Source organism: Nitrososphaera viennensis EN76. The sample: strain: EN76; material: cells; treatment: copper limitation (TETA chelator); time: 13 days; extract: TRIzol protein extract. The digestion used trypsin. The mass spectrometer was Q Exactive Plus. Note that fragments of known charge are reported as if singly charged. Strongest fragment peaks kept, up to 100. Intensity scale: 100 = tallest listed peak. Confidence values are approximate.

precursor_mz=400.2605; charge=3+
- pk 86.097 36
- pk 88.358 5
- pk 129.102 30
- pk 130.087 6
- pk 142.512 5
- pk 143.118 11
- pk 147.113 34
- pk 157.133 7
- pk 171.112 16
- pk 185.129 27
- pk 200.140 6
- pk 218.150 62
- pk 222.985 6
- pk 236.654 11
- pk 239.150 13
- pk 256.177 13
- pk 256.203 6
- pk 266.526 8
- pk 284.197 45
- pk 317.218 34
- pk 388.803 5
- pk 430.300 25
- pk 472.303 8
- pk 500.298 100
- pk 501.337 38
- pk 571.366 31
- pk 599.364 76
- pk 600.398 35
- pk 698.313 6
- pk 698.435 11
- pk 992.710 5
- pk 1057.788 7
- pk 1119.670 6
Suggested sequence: VRPFVVALVAK
Chance of being right: 99%
PTMs: none; Explained intensity: 86%; Bonds covered: 8 of 10; Stretches of unproven order: V1-R2, P3-F4
Peak labels: 147.113: y1; 218.150: y2; 317.218: y3; 430.300: y4; 501.337: y5; 600.398: y6; 472.303: y9(2+); 256.177: b2; 500.298: b4; 599.364: b5; 698.435: b6; 129.102: y1-18; 130.087: y1-17; 200.140: y2-18; 239.150: b2-17; 143.118: VA-28 internal; 157.133: AL-28 internal; 171.112: VA internal; 185.129: AL internal; 284.197: VAL internal; 86.097: imm L/I